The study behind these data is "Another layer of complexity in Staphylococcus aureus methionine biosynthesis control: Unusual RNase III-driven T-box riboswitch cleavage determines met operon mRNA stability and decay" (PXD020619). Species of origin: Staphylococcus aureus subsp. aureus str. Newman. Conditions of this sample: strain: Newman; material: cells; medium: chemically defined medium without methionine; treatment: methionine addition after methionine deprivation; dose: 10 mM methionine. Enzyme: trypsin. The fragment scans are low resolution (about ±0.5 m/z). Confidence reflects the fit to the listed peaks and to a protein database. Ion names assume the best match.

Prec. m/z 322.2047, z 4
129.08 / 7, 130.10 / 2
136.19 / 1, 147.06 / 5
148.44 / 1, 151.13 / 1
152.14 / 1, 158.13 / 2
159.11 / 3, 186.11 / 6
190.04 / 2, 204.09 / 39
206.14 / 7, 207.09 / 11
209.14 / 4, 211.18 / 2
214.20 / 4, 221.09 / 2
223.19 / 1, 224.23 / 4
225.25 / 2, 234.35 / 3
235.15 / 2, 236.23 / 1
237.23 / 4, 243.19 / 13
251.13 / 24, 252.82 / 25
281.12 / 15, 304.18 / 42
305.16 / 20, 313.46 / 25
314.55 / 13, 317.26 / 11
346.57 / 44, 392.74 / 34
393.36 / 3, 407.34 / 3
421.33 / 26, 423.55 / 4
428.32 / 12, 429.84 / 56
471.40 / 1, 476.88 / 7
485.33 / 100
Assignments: 485.33: b_9++; 204.09: y_2+; 392.74: b_7++; 421.33: b_8++; 317.26: y_3+; 147.06: y_1+
Best hit: KKLPFGIGQIGK (secure)
Modifications: none
Error: -1.6 ppm
Matched intensity: 36%
Cleavages seen: 5 of 11
Species: Staphylococcus aureus
Order taken from the database: K1-I7